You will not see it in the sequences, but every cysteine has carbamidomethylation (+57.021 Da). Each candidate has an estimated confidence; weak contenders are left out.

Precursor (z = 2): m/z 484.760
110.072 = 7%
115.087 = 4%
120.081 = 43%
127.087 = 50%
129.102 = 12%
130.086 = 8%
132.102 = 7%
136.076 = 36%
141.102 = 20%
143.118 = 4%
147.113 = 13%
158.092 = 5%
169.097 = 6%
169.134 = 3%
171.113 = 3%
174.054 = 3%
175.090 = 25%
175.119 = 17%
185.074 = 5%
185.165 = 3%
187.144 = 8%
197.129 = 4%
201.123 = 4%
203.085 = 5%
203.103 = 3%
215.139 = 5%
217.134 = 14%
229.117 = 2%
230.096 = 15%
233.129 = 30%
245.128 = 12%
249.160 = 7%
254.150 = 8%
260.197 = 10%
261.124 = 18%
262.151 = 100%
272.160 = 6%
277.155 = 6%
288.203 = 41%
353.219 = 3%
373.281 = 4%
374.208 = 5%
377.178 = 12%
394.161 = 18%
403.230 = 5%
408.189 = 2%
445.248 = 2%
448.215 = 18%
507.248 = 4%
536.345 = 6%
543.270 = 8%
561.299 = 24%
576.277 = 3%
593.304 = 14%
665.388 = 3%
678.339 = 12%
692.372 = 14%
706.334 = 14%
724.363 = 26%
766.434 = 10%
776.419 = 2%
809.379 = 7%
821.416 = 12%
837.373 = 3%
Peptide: AMTEYLLK
Confidence in the match: fairly confident
Other contenders: n/a
Modifications: none; Molecular formula: C44H73N9O13S; Calculated monoisotopic mass: 967.5049 Da; Matched intensity: 17%; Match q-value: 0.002; Precursor neutral mass: 967.505 Da
Peak identities:
mz,ion
129.10,y1-H2O+
130.09,y1-NH3+
136.08,imm. Y
147.11,y1+
175.09,a2+
185.07,b2-H2O+
203.09,b2+
260.20,y2+
373.28,y3+
536.35,y4+
665.39,y5+
766.43,y6+

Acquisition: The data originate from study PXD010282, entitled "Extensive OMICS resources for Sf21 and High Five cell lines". Species in the dataset: Spodoptera frugiperda and Trichoplusia ni. Recorded for this sample: strain: Sf21; material: cells; extract: tryptic peptides, high pH reversed-phase prefractionated; method: MaxQuant Andromeda peak list, HCD FTMS. The proteins were cleaved with trypsin. Fragment peaks have been charge-reduced to 1+ wherever their charge could be determined.